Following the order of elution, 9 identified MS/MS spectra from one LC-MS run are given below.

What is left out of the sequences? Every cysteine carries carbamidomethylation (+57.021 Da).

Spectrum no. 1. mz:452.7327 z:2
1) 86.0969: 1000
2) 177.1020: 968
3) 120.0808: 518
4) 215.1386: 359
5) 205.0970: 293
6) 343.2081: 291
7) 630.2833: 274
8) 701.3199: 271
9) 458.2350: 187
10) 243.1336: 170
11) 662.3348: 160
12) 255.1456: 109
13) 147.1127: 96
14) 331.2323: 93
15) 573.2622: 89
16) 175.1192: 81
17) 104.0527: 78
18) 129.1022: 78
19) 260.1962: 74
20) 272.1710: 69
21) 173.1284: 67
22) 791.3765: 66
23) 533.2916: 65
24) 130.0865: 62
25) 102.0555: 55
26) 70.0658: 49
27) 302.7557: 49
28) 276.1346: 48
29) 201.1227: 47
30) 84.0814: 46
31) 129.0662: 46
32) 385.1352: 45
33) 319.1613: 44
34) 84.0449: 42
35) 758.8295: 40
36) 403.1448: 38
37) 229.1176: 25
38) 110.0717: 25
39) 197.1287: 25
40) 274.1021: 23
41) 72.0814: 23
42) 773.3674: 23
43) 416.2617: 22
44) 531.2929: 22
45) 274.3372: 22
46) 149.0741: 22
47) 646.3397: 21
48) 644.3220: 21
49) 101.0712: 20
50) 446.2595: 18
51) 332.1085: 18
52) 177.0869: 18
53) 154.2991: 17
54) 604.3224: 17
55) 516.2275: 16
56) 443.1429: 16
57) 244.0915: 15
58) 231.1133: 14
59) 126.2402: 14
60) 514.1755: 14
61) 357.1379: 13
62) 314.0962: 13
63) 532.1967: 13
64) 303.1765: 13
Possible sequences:
* LEESDALK (90%)
Labelled peaks:
- E-H2O immonium, 84.0449
- K-NH3 immonium, 84.0814
- L/I immonium, 86.0969
- E immonium, 102.0555
- y1-H2O, 129.1022
- y1-NH3, 130.0865
- y1, 147.1127
- a2, 215.1386
- b2, 243.1336
- y2, 260.1962
- internal-SDA, 274.1021
- internal-ESD-H2O, 314.0962
- y3, 331.2323
- internal-ESD, 332.1085
- internal-ESDA, 403.1448
- y4, 446.2595
- y5, 533.2916
- y6-H2O, 644.3220
- y6, 662.3348
- y7-H2O, 773.3674
- y7, 791.3765

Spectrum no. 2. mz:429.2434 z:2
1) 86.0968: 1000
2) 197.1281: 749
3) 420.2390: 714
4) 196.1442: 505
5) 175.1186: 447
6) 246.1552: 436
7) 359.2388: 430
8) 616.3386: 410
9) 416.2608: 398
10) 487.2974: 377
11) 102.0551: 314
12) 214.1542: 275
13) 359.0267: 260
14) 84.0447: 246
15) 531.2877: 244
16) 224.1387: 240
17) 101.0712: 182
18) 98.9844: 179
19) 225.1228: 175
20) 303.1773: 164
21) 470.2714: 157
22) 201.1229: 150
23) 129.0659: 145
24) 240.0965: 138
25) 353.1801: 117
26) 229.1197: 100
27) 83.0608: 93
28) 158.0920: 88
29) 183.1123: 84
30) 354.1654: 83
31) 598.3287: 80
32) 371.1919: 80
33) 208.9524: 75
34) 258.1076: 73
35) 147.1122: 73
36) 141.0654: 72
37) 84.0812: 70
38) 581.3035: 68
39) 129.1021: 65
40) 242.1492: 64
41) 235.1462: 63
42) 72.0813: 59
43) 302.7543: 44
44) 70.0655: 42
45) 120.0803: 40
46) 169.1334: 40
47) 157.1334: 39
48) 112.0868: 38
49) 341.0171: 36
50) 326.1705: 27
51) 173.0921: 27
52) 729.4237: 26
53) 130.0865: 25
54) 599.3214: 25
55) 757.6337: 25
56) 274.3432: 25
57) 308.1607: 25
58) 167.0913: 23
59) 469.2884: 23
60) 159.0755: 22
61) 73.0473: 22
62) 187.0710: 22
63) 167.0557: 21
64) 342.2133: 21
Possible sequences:
* QLEQLAR (90%)
Labelled peaks:
- E-H2O immonium, 84.0447
- L/I immonium, 86.0968
- a1, 101.0712
- E immonium, 102.0551
- R-NH3 immonium, 112.0868
- y1-NH3, 158.0920
- y1, 175.1186
- a2, 214.1542
- b2-H2O, 224.1387
- b2-NH3, 225.1228
- internal-EQ-H2O, 240.0965
- b2, 242.1492
- y2, 246.1552
- internal-EQ, 258.1076
- y3-NH3, 342.2133
- b3-H2O, 353.1801
- b3-NH3, 354.1654
- y3, 359.2388
- b3, 371.1919
- parent-H2O 2+, 420.2390
- y4-H2O, 469.2884
- y4-NH3, 470.2714
- y4, 487.2974
- y5-H2O, 598.3287
- y5, 616.3386
- y6, 729.4237

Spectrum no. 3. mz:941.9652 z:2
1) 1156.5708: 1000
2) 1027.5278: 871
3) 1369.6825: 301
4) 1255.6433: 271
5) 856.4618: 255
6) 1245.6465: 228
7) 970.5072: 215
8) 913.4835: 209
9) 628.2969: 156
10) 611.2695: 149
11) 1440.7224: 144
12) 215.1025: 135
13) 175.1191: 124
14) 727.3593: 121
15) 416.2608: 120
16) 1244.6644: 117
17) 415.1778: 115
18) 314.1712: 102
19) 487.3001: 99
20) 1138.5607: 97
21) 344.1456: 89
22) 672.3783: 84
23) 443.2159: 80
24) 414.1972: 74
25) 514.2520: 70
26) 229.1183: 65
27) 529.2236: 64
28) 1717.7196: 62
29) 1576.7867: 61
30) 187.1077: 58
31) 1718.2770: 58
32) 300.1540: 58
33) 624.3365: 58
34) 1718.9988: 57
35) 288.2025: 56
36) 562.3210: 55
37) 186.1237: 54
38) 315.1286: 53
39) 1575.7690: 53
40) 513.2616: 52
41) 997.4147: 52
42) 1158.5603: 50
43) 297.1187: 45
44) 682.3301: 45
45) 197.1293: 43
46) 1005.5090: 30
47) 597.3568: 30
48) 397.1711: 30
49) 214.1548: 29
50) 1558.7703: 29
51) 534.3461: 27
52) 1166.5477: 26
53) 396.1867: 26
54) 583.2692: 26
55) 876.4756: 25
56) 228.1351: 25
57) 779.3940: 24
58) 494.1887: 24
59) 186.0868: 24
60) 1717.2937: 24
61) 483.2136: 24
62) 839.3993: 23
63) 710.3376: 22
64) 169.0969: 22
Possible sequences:
* VDVEANVEGGGPSGQAGAIR (99%)
Labelled peaks:
- y1, 175.1191
- internal-AN, 186.0868
- a2, 187.1077
- b2, 215.1025
- internal-VE, 229.1183
- y2, 288.2025
- internal-EAN-H2O, 297.1187
- internal-VEA, 300.1540
- b3, 314.1712
- internal-EAN, 315.1286
- internal-DVE, 344.1456
- internal-VEAN, 414.1972
- y4, 416.2608
- b4, 443.2159
- y5, 487.3001
- b5, 514.2520
- b6-NH3, 611.2695
- b6, 628.2969
- y7, 672.3783
- b7-NH3, 710.3376
- b7, 727.3593
- y9, 856.4618
- y10, 913.4835
- y11, 970.5072
- y12, 1027.5278
- y13-H2O, 1138.5607
- y13, 1156.5708
- y14, 1255.6433
- y15, 1369.6825
- y16, 1440.7224

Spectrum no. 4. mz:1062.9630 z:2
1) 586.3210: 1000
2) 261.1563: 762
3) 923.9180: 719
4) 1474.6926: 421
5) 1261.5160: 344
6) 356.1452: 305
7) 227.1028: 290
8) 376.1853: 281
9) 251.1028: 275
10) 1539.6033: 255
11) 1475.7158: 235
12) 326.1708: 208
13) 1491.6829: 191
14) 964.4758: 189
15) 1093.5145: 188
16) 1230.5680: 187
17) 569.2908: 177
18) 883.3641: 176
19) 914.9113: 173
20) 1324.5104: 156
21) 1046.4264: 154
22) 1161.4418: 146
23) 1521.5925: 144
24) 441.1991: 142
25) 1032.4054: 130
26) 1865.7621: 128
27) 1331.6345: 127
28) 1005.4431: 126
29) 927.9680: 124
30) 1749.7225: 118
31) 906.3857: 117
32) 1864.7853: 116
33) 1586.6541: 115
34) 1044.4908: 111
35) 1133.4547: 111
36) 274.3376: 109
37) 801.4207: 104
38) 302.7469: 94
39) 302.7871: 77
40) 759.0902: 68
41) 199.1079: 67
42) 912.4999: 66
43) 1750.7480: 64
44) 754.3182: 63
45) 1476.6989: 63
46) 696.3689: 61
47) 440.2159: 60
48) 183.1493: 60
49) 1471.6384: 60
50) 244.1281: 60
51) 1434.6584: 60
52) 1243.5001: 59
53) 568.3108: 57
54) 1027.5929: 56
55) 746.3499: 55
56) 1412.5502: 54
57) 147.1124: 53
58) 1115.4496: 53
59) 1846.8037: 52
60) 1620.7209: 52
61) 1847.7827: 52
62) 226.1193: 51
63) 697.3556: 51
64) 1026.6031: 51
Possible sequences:
* DYPEEGGFHEYSQPLDNK (99%)
Labelled peaks:
- y1, 147.1124
- internal-PE-CO, 199.1079
- internal-QP, 226.1193
- internal-PE, 227.1028
- y2-NH3, 244.1281
- a2, 251.1028
- y2, 261.1563
- internal-PLD, 326.1708
- internal-PEE, 356.1452
- y3, 376.1853
- internal-PLDN, 440.2159
- y5-H2O, 568.3108
- y5-NH3, 569.2908
- y5, 586.3210
- y6-H2O, 696.3689
- y6-NH3, 697.3556
- y13 2+, 746.3499
- y7, 801.4207
- y16-H2O 2+, 914.9113
- y16 2+, 923.9180
- y8, 964.4758
- y17 2+, 1005.4431
- b9, 1032.4054
- y9, 1093.5145
- a10, 1133.4547
- b10, 1161.4418
- y10, 1230.5680
- b11, 1324.5104
- y12, 1434.6584
- y13, 1491.6829
- b13-H2O, 1521.5925
- b13, 1539.6033
- y14, 1620.7209
- b15, 1749.7225
- y16, 1846.8037
- b16, 1864.7853

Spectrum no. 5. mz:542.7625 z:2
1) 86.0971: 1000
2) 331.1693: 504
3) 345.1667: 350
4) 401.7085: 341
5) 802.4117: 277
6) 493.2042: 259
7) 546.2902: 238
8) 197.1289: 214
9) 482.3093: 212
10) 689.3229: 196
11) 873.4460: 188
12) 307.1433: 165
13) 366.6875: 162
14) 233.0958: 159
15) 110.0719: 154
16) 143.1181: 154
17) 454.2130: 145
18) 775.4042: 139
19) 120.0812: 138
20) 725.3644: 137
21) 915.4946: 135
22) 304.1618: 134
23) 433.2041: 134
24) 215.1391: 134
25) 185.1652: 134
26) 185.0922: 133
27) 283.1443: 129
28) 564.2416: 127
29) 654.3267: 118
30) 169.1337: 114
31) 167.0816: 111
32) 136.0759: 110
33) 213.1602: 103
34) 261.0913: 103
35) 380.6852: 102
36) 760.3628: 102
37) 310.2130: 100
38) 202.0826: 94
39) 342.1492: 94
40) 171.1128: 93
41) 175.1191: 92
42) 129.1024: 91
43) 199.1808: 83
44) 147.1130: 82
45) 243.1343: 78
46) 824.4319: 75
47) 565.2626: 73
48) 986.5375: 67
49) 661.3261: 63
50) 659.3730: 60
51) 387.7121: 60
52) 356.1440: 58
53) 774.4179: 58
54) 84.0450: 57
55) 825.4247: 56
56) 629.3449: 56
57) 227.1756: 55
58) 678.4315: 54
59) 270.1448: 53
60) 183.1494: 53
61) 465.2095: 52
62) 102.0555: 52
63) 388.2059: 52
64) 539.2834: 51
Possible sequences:
* EMVASIFCK (99%)
Labelled peaks:
- E-H2O immonium, 84.0450
- L/I immonium, 86.0971
- a1, 102.0555
- F immonium, 120.0812
- y1-H2O, 129.1024
- y1, 147.1130
- a2, 233.0958
- b2, 261.0913
- y2, 307.1433
- b3-H2O, 342.1492
- y3, 454.2130
- y5, 654.3267
- y6, 725.3644
- b7-H2O, 760.3628
- y7, 824.4319

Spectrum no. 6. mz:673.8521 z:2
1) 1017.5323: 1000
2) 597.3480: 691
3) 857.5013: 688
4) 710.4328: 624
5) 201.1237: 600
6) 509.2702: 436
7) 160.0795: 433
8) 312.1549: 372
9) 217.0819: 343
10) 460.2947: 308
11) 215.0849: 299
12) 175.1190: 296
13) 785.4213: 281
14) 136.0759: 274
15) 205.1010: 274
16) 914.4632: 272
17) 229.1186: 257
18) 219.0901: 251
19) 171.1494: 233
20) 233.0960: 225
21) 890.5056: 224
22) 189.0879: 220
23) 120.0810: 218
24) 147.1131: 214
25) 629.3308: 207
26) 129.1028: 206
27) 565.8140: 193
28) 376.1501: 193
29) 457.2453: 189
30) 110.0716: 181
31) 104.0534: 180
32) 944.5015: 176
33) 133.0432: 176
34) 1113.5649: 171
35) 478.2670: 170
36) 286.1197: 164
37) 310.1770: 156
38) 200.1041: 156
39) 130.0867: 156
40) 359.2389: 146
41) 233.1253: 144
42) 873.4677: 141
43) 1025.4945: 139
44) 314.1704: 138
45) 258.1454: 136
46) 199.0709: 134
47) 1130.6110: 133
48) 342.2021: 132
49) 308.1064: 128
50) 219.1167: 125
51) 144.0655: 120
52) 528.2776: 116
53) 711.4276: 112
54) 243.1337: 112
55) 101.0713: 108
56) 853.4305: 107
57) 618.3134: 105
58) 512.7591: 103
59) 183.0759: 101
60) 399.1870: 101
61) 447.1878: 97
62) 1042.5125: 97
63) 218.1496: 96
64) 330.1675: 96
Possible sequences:
* DTICFLHTALR (90%)
Labelled peaks:
- H immonium, 110.0716
- F immonium, 120.0810
- C(cam) immonium, 133.0432
- y1, 175.1190
- a2, 189.0879
- b2-H2O, 199.0709
- b2, 217.0819
- internal-CF, 308.1064
- b3-H2O, 312.1549
- b3, 330.1675
- y3, 359.2389
- y4, 460.2947
- y8 2+, 509.2702
- y9 2+, 565.8140
- y5, 597.3480
- y6, 710.4328
- y7, 857.5013
- y8, 1017.5323
- y9, 1130.6110

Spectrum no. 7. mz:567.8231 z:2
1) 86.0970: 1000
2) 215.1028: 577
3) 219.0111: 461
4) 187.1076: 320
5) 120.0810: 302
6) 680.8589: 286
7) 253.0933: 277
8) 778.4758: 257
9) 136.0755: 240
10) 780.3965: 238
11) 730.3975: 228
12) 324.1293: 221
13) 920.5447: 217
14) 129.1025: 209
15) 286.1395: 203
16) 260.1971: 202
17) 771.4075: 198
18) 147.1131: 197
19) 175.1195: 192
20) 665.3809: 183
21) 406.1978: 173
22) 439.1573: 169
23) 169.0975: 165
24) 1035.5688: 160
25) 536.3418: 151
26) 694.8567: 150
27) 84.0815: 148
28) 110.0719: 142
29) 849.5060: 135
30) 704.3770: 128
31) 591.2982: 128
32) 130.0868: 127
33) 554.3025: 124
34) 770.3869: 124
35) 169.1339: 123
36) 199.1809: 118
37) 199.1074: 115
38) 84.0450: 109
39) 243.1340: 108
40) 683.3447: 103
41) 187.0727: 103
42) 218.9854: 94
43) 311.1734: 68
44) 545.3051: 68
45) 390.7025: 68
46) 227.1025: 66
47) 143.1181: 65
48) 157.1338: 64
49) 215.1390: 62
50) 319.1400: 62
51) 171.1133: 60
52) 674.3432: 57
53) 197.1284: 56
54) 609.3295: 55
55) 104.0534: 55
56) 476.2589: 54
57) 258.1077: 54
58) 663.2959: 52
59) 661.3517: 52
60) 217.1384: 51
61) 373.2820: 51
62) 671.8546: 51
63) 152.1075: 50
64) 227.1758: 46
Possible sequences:
* VDAALEYLLK (99%)
Labelled peaks:
- E-H2O immonium, 84.0450
- K-NH3 immonium, 84.0815
- L/I immonium, 86.0970
- y1-H2O, 129.1025
- y1-NH3, 130.0868
- Y immonium, 136.0755
- y1, 147.1131
- a2, 187.1076
- b2, 215.1028
- internal-DAA, 258.1077
- y2, 260.1971
- b3, 286.1395
- y3, 373.2820
- internal-LEY, 406.1978
- y4, 536.3418
- y5, 665.3809
- y6, 778.4758
- y7, 849.5060
- y8, 920.5447
- y9, 1035.5688

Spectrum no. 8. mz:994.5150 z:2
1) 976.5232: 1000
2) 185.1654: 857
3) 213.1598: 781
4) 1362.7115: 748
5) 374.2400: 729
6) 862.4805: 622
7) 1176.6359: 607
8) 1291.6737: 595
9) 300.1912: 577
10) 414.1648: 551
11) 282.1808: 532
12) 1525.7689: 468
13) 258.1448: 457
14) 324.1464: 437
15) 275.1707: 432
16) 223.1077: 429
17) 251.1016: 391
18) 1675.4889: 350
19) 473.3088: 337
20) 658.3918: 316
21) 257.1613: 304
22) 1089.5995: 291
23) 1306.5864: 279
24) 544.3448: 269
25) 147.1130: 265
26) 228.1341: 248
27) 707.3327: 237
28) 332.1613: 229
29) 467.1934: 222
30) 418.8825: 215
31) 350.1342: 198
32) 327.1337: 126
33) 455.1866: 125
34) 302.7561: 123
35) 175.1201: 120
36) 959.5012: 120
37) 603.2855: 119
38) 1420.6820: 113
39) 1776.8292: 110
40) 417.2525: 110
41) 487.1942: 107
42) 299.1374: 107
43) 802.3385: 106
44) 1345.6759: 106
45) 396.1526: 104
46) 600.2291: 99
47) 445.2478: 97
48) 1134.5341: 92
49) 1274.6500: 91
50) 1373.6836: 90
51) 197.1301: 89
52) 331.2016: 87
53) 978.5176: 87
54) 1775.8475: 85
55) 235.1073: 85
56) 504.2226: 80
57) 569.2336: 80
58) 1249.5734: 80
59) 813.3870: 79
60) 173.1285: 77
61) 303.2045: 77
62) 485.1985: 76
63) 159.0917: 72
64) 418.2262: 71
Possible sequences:
* IVSYYADSINGFNAVVQK (99%)
Labelled peaks:
- y1, 147.1130
- a2, 185.1654
- b2, 213.1598
- internal-SY-CO, 223.1077
- internal-IN, 228.1341
- internal-YA, 235.1073
- internal-SY, 251.1016
- y2-H2O, 257.1613
- y2-NH3, 258.1448
- y2, 275.1707
- b3-H2O, 282.1808
- internal-YY-CO, 299.1374
- b3, 300.1912
- internal-YY, 327.1337
- internal-YAD, 350.1342
- y3, 374.2400
- internal-SYY-H2O, 396.1526
- internal-SYY, 414.1648
- b4-H2O, 445.2478
- y4, 473.3088
- y5, 544.3448
- y6, 658.3918
- y8, 862.4805
- y9-NH3, 959.5012
- y9, 976.5232
- y10, 1089.5995
- y11, 1176.6359
- y12-NH3, 1274.6500
- y12, 1291.6737
- y13-NH3, 1345.6759
- y13, 1362.7115
- y14, 1525.7689
- y16, 1775.8475

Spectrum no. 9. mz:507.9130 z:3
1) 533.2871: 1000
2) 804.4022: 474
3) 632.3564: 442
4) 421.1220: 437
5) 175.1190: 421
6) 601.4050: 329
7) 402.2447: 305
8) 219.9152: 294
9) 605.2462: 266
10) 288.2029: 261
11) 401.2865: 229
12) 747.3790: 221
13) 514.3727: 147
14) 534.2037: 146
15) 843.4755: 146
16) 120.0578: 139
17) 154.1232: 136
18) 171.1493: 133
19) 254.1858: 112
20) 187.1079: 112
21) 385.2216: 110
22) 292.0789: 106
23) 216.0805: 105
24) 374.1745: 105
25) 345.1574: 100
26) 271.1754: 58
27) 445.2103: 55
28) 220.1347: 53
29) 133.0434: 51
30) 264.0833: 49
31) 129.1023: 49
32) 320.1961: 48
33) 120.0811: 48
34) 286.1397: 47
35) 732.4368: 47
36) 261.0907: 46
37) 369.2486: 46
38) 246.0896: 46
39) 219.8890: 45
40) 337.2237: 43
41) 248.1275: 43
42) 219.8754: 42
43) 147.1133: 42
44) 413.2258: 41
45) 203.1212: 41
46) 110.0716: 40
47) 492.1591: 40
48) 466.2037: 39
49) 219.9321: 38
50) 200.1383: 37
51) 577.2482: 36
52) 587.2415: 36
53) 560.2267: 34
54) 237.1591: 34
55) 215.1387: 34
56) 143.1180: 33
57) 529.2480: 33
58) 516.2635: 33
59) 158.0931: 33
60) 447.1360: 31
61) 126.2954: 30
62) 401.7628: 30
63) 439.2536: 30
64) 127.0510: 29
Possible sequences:
* CMELALGDVMNIR (99%)
Labelled peaks:
- a1, 133.0434
- y1-NH3, 158.0931
- y1, 175.1190
- internal-MN, 246.0896
- internal-ME, 261.0907
- a2, 264.0833
- y2-NH3, 271.1754
- internal-LGD, 286.1397
- y2, 288.2029
- b2, 292.0789
- internal-VMN, 345.1574
- internal-MEL, 374.1745
- y3-NH3, 385.2216
- y3, 402.2447
- b3, 421.1220
- internal-MELA, 445.2103
- y4-NH3, 516.2635
- y4, 533.2871
- b4, 534.2037
- a5, 577.2482
- b5, 605.2462
- y5, 632.3564
- y6, 747.3790
- y7, 804.4022

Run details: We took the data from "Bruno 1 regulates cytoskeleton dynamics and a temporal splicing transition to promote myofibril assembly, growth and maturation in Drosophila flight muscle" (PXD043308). The sample comes from Drosophila melanogaster. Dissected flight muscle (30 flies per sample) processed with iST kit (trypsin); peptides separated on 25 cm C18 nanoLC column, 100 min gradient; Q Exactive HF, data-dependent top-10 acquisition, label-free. Sample conditions: material: flight muscle. Proteins were digested with trypsin. Instrument: Q Exactive HF, HCD.